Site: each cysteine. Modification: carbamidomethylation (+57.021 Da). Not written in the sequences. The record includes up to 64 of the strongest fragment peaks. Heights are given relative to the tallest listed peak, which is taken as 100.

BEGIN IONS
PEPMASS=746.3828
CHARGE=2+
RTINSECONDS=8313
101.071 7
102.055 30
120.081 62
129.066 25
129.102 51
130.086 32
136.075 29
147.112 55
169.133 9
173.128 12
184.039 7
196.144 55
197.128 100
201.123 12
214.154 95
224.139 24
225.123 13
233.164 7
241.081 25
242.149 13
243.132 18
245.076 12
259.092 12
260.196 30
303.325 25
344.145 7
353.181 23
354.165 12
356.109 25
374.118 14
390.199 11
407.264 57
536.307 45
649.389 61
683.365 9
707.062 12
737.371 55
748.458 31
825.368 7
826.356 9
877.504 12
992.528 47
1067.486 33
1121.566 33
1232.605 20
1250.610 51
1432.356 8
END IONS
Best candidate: QIEEDEVLEFLK
Match probability: 99%
Lower-ranked matches: none close
Modified residues: none; Formula: C67H106N14O24; Matched intensity: 76%; Cleavages seen: 10 of 11; Protein: Anaerobic ribonucleoside-triphosphate reductase activating protein (NAMH_1783, B9L711); Measured neutral mass: 1490.751 Da
Fragment annotation:
- a1, 101.071
- immonium E, 102.055
- immonium F, 120.081
- y1-18, 129.102
- y1-17, 130.086
- y1, 147.112
- a2, 214.154
- b2-18, 224.139
- b2-17, 225.123
- int. EE-18, 241.081
- b2, 242.149
- int. IE, 243.132
- int. ED, 245.076
- int. EE, 259.092
- y2, 260.196
- int. DEV, 344.145
- b3-18, 353.181
- b3-17, 354.165
- int. EED-18, 356.109
- int. EED, 374.118
- int. LEF, 390.199
- y3, 407.264
- y4, 536.307
- y5, 649.389
- parent-18^2+, 737.371
- y6, 748.458
- y7, 877.504
- y8, 992.528
- b9-18, 1067.486
- y9, 1121.566
- y10-18, 1232.605
- y10, 1250.610

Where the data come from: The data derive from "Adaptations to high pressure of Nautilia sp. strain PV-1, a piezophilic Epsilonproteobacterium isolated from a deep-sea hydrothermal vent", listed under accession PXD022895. Sample source (organism): Nautilia sp. PV-1. The study examines how hydrostatic pressure affects protein expression in a piezophilic, thermophilic, chemolithoautotrophic deep-sea vent bacterium. Cells were grown in a high-pressure continuous culture at high pressure (20 MPa) and low pressure, and in low-pressure batch culture, and compared by label-free spectral-counting proteomics with two biological and two technical replicates. Conditions of this sample: strain: PV-1; material: cells; genome: NZ_CP026530. Digestion of the proteins employed trypsin. Note that the instrument was Q Exactive HF.